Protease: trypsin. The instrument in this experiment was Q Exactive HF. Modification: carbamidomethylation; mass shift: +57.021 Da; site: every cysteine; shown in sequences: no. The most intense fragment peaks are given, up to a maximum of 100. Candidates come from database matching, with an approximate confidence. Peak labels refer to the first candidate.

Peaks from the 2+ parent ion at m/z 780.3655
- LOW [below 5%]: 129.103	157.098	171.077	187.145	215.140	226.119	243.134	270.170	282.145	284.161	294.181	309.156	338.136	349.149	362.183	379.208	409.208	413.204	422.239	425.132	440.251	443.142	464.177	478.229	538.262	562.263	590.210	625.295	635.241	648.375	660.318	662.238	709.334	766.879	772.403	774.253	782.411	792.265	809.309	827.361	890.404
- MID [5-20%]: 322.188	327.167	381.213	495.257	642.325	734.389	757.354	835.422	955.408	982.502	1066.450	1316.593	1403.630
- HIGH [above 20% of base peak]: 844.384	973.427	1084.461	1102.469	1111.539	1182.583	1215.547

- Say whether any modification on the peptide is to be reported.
  No, none to report.

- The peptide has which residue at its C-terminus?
  Lysine, written K.

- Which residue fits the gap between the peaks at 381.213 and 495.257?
  The separation is 114.044, consistent with asparagine (N) at residue mass 114.043.

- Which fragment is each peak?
  294.181 (y2), 381.213 (y3), 495.257 (y4), 642.325 (y5), 757.354 (y6), 844.384 (y7), 973.427 (y8), 1102.469 (y9), 1215.547 (y10), 1316.593 (y11), 1403.630 (y12), 157.098 (b2), 478.229 (y4-NH3), 625.295 (y5-NH3), 827.361 (y7-NH3), 955.408 (y8-H2O), 1084.461 (y9-H2O), 226.119 (b3-H2O), 327.167 (b4-H2O), 440.251 (b5-H2O), 129.103 (a2), 187.145 (TL-CO internal), 215.140 (TL internal), 243.134 (LE internal), 349.149 (FNS internal), 464.177 (SDFN internal)

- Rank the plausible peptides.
  GVSTLEESDFNSFK
Chance of being right: 0.99
Further peaks fit a co-eluting peptide: QIHAEFTPVTDFR (2+), giving 322.188 (y2), 379.208 (b3), 538.262 (y4), 982.502 (y8), 1111.539 (y9), 1182.583 (y10)